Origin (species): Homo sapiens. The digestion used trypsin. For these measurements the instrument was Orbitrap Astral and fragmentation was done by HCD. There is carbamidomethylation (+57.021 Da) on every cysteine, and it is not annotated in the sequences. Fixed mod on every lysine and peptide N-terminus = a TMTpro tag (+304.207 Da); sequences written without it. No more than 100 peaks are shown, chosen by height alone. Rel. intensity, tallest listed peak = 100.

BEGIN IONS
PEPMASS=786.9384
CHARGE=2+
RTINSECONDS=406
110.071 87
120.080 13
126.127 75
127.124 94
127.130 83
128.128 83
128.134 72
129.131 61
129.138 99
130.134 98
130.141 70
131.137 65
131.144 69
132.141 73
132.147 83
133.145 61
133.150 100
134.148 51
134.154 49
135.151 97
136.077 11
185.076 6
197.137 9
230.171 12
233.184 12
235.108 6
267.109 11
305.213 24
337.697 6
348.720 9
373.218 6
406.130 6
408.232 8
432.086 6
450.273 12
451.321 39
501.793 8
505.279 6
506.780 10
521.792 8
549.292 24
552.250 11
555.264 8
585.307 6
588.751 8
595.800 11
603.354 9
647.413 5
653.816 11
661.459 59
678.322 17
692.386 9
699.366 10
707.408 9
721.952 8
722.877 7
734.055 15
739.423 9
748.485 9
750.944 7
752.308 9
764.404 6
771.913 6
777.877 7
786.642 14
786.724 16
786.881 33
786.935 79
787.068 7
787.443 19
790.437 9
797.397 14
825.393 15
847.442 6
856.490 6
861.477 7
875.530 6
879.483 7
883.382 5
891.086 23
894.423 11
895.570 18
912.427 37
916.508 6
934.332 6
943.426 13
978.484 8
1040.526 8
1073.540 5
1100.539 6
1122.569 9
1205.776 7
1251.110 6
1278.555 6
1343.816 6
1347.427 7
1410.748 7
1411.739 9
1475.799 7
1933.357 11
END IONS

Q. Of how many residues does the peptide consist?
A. 8 residues in total.

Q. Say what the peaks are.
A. [(451.321, "y_1"), (661.459, "y_3"), (748.485, "y_4"), (895.570, "y_5"), (549.292, "b_2"), (678.322, "b_3"), (825.393, "b_4"), (912.427, "b_5"), (1122.569, "b_7"), (894.423, "b_5-18"), (797.397, "a_4"), (120.080, "imm. F"), (305.213, "tag ion"), (126.127, "tag reporter"), (127.124, "tag reporter"), (127.130, "tag reporter"), (128.128, "tag reporter"), (128.134, "tag reporter"), (129.131, "tag reporter"), (129.138, "tag reporter"), (130.134, "tag reporter"), (130.141, "tag reporter"), (131.137, "tag reporter"), (131.144, "tag reporter"), (132.141, "tag reporter"), (132.147, "tag reporter"), (133.145, "tag reporter"), (133.150, "tag reporter"), (134.148, "tag reporter"), (134.154, "tag reporter"), (135.151, "tag reporter")]

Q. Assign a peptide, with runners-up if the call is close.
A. EDEFSPLK
P(correct): 0.99
Close rivals: none

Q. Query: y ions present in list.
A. y1, y3, y4 and y5.

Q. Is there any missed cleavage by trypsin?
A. Missed cleavages: none.